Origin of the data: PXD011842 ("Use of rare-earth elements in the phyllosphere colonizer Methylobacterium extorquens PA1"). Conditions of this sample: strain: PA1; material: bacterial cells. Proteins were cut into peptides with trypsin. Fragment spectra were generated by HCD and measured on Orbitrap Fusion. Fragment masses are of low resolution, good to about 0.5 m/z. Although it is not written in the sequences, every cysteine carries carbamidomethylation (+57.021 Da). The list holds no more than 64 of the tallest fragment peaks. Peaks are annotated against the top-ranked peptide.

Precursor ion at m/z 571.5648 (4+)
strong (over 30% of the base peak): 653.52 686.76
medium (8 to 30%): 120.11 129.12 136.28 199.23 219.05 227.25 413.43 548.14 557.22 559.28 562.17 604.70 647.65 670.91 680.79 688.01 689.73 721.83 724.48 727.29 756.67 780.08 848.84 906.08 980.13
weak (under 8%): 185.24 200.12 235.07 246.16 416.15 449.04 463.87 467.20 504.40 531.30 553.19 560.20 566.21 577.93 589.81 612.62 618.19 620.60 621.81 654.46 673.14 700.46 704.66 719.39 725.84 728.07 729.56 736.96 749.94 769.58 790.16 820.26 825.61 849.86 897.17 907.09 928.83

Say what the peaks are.
120.11 immonium F
199.23 a2
227.25 b2
246.16 y2
413.43 y7++
557.22 y10++
559.28 y5
604.70 b17+++ or y17+++
653.52 y18+++
686.76 y19+++
727.29 y13++
848.84 y16++
906.08 y17++

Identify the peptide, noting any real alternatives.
{"ILVFDGGKIVEEGTHESLLAR": "99%"}

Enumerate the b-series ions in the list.
b2.

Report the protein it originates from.
Putative ABC transporter related, fused ATPase and transmembrane permease domains (TK0001_3513, A0A2N9ARY5), residues 567 to 587 (not unique: other genes encoding it, 1).

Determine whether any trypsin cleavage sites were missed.
1, located after K8.